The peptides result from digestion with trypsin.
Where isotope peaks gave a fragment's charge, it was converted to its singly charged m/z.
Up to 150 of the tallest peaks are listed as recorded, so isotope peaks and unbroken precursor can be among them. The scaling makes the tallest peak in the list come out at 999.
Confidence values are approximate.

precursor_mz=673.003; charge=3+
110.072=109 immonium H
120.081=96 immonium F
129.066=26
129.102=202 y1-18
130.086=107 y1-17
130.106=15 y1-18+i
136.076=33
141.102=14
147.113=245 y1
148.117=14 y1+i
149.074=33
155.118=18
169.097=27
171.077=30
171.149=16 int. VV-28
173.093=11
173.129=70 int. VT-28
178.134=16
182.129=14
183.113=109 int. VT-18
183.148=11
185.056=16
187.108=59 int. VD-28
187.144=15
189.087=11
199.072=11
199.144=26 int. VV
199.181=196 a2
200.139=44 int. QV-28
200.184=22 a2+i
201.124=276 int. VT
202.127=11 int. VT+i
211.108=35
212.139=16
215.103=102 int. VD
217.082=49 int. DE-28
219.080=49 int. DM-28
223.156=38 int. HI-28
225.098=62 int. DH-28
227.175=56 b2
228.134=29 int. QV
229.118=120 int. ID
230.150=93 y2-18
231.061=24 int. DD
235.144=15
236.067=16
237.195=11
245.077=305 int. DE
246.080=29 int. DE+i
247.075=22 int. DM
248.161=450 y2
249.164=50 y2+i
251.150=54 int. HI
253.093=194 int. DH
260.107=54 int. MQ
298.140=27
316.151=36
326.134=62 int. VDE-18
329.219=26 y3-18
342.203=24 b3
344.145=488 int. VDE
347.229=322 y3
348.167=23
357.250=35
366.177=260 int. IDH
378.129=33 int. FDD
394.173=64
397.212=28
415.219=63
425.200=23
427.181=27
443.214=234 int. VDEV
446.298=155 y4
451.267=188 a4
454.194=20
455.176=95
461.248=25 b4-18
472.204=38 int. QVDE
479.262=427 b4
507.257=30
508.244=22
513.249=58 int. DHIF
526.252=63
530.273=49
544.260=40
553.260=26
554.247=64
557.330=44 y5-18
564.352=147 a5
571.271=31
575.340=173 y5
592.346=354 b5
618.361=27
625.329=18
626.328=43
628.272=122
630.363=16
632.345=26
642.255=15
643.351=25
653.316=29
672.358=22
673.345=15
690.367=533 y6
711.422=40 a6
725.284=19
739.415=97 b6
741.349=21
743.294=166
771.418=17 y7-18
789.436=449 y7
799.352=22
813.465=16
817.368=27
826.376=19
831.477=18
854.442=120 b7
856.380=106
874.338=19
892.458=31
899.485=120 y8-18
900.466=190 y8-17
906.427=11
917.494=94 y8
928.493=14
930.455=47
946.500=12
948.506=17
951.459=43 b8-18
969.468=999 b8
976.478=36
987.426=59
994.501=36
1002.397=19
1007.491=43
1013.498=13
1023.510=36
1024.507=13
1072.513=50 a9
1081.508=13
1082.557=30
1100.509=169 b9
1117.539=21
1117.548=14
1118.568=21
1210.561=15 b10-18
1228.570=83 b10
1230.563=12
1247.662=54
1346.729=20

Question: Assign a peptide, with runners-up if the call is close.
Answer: IIDHIFDDMQVDEVVTK [0.99]

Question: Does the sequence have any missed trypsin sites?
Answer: Missed cleavages: none.